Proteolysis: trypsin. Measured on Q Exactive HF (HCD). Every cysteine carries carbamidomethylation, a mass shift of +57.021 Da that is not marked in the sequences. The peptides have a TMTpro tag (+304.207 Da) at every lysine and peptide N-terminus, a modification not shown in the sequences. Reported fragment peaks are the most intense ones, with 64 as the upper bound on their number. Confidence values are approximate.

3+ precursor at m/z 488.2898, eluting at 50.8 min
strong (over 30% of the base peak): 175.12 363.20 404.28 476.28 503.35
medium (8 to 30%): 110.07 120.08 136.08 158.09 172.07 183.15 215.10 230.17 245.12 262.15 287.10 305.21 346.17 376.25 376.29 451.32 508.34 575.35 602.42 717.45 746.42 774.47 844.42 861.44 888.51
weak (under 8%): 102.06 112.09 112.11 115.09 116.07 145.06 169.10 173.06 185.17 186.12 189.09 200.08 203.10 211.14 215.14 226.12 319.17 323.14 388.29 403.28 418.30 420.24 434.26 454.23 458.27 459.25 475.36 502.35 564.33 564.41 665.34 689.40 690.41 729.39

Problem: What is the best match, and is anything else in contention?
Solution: VVVDGNVITSR
Match probability: 99%

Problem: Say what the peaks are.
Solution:
m/z 404.28: b1
m/z 503.35: b2
m/z 476.28: y4
m/z 363.20: y3
m/z 175.12: y1
m/z 305.21: cleaved tag
m/z 376.29: a1
m/z 602.42: b3
m/z 575.35: y5
m/z 245.12: y2-17
m/z 717.45: b4
m/z 888.51: b6
m/z 746.42: y7
m/z 158.09: y1-17
m/z 774.47: b5
m/z 861.44: y8
m/z 346.17: y3-17
m/z 172.07: int GN
m/z 287.10: int DGN
m/z 262.15: y2
m/z 844.42: y8-17
m/z 215.10: int VD
m/z 729.39: y7-17
m/z 475.36: a2
m/z 173.06: int DG
m/z 689.40: y6
m/z 458.27: y4-18
m/z 189.09: int TS
m/z 112.09: imm R-17
m/z 459.25: y4-17
m/z 145.06: int DG-28
m/z 215.14: int IT

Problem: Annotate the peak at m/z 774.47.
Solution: m/z 774.47, ion b5, the first 5 residues (VVVDG), charge 1+.

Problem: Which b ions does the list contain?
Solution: b1, b2, b3, b4, b5 and b6.

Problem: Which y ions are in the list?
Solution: y1, y2, y3, y4, y5, y6, y7 and y8.